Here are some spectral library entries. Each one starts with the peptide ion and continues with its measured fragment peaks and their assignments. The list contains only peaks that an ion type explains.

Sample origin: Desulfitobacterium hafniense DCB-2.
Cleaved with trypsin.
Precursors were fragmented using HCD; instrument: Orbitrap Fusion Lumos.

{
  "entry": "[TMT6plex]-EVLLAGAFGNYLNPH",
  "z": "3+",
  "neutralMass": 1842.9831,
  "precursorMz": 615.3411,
  "m_z": [110.072,120.082,136.077,156.078,172.074,230.172,235.121,253.132,335.138,349.165,359.217,367.177,391.202,430.290,458.286,480.260,543.375,571.371,656.462,684.456,755.494,812.516,814.393,855.562,883.552],
  "relInt": [0.21,0.80,0.16,0.61,0.06,0.12,0.37,0.58,0.08,0.05,0.24,0.05,0.04,0.13,0.54,0.07,0.08,1.00,0.10,0.71,0.24,0.52,0.06,0.05,0.29],
  "assignment": ["imm H","imm F","imm Y","y(1)","int GN","cleaved tag","y(2)-18","y(2)","int GNY","y(3)-18","b(1)","y(3)","int NYL","a(2)","b(2)","y(4)","a(3)","b(3)","a(4)","b(4)","b(5)","b(6)","y(7)","a(7)","b(7)"]
}
Probability: 99%

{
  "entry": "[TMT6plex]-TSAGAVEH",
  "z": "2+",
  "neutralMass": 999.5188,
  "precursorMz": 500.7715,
  "m_z": [102.056,110.072,156.078,230.172,267.111,285.122,303.226,331.221,384.193,390.259,400.243,418.254,461.297,489.292,518.319,528.303,546.314,589.356,617.351,688.425,716.420,817.469,845.463],
  "relInt": [0.06,0.48,1.00,0.13,0.26,0.09,0.03,0.08,0.02,0.02,0.02,0.09,0.05,0.10,0.02,0.02,0.49,0.35,0.93,0.13,0.30,0.08,0.17],
  "assignment": ["imm E","imm H","y(1)","cleaved tag","y(2)-18","y(2)","a(1)","b(1)","y(3)","a(2)","b(2)-18","b(2)","a(3)","b(3)","a(4)","b(4)-18","b(4)","a(5)","b(5)","a(6)","b(6)","a(7)","b(7)"]
}
Probability: 99%

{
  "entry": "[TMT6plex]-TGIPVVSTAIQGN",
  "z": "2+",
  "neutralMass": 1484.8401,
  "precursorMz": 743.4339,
  "m_z": [133.062,230.172,300.133,388.243,473.333,501.328,669.457,697.451,796.520,865.541,966.593,984.600,1055.641],
  "relInt": [0.12,0.73,0.26,0.25,0.39,0.97,0.13,1.00,0.20,0.14,0.09,0.10,0.15],
  "assignment": ["y(1)","cleaved tag","y(3)-18","b(2)","a(3)","b(3)","a(5)","b(5)","b(6)","b(7)-18","b(8)-18","b(8)","b(9)"]
}
Probability: 99%

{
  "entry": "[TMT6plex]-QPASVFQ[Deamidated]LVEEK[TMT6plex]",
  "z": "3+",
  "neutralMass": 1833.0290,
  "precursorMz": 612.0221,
  "m_z": [102.056,120.082,201.125,229.120,230.172,249.125,277.120,330.236,358.232,376.279,487.312,505.322,526.323,595.345,616.355,634.366,684.429,694.414,712.424,733.435,831.499,846.519,859.494,960.541,975.564,988.537,1101.622,1102.624],
  "relInt": [0.10,0.64,0.07,0.05,0.34,0.06,0.27,0.07,0.41,0.54,0.08,0.58,0.16,0.27,0.17,0.90,0.13,0.14,1.00,0.42,0.04,0.11,0.33,0.11,0.04,0.75,0.09,0.11],
  "assignment": ["imm E","imm F","int VE-28","int VE","cleaved tag","int FQ[Deamidated]-28","int FQ[Deamidated]","a(1)","b(1)","y(1)","y(2)-18","y(2)","b(3)","b(4)-18","y(3)-18","y(3)","a(5)","b(5)-18","b(5)","y(4)","a(6)","y(5)","b(6)","a(7)","y(6)","b(7)","b(8)","b(8) M+1"]
}
Probability: 99%

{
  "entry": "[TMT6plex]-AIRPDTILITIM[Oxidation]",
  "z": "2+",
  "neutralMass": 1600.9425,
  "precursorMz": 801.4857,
  "m_z": [166.055,215.141,230.172,279.139,442.269,498.811,553.371,555.353,570.399,611.894,653.413,662.420,782.476,996.611,1081.701,1109.697,1194.785,1222.786],
  "relInt": [0.80,0.19,0.43,0.14,0.18,0.59,0.15,1.00,0.17,0.31,0.52,0.17,0.31,0.31,0.53,0.60,0.40,0.26],
  "assignment": ["y(1)","y(2)-64","cleaved tag","y(2)","b(6)^2","b(7)^2","b(3)-17","b(8)^2","b(3)","b(9)^2","b(10)-18^2","b(10)^2","b(5)","b(7)","a(8)","b(8)","a(9)","b(9)"]
}
Probability: 98%